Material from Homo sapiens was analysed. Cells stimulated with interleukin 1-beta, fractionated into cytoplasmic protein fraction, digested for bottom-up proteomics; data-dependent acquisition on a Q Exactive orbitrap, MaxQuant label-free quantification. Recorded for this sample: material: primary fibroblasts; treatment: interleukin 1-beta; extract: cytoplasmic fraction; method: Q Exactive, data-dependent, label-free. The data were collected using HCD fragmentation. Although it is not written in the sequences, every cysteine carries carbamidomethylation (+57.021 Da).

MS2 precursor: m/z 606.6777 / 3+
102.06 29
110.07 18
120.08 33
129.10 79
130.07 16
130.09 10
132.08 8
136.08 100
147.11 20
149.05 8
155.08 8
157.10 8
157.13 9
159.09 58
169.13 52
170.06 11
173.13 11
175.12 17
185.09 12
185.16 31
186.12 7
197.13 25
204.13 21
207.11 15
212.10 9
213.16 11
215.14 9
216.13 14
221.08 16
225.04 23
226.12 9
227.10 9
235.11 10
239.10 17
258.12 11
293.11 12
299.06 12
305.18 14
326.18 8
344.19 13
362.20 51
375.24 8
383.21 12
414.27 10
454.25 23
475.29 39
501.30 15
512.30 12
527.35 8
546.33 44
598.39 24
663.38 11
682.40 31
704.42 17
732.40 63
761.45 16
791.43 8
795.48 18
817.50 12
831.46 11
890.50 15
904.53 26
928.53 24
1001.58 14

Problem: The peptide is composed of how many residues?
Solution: Its length is 17 residues.

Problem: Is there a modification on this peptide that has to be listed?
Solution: Negative.

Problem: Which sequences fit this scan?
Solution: SKVVLAYEPVWAIGTGK (0.99)

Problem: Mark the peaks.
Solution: imm(E) at 102.06, y1-H2O at 129.10, y1-NH3 at 130.09, imm(Y) at 136.08, y1 at 147.11, imm(W) at 159.09, int PV-CO at 169.13, int VL-CO at 185.16, y2-H2O at 186.12, int PV at 197.13, y2 at 204.13, int AY-CO at 207.11, int VL at 213.16, b2 at 216.13, int EP at 227.10, int AY at 235.11, int WA at 258.12, int YE at 293.11, y3 at 305.18, y4-H2O at 344.19, y4 at 362.20, int PVW at 383.21, b4 at 414.27, int PVWA at 454.25, y5 at 475.29, b5 at 527.35, y6 at 546.33, b6 at 598.39, y7 at 732.40, b7 at 761.45, b8 at 890.50, y9 at 928.53

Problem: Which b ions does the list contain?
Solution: b2, b4, b5, b6, b7 and b8.